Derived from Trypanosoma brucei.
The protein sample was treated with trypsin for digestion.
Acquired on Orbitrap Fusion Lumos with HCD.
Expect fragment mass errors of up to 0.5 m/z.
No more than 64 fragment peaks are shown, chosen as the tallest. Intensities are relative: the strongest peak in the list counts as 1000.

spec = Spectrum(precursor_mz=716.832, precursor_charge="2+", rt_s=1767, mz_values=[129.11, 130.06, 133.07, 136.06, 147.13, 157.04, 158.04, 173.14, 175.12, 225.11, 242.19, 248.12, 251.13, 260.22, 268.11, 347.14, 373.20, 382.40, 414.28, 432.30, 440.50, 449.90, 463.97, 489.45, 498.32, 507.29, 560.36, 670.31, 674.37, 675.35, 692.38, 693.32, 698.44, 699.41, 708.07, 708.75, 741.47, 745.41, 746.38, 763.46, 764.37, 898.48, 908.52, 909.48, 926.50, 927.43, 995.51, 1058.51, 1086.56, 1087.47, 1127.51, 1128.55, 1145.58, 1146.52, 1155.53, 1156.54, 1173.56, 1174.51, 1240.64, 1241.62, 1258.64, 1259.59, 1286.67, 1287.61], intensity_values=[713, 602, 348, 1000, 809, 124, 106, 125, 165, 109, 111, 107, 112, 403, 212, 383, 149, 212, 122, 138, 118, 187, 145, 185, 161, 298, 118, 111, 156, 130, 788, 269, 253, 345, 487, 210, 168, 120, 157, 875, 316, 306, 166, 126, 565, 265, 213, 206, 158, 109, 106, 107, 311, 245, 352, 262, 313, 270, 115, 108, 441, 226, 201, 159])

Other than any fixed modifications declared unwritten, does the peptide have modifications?
Yes. To report: carbamidomethylation on C8.

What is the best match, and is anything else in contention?
#1 QREYDAYC[Carbamidomethyl]SLK (99%)

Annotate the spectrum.
129.11 y1-H2O; 136.06 imm(Y); 147.13 y1; 242.19 y2-H2O; 260.22 y2; 268.11 b2-NH3; 347.14 y3; 382.40 b6^2; 414.28 b3; 463.97 b7^2; 507.29 y4; 560.36 b4-NH3; 670.31 y5; 674.37 b5-H2O; 692.38 b5; 693.32 b5 13C; 708.07 parent-H2O^2; 741.47 y6; 745.41 b6-H2O; 746.38 b6-NH3; 763.46 b6; 764.37 b6 13C; 908.52 b7-H2O; 926.50 b7; 927.43 b7 13C; 1058.51 a8; 1086.56 b8; 1087.47 b8 13C; 1155.53 b9-H2O; 1156.54 b9-H2O 13C; 1173.56 b9; 1174.51 b9 13C; 1286.67 b10 or y10-H2O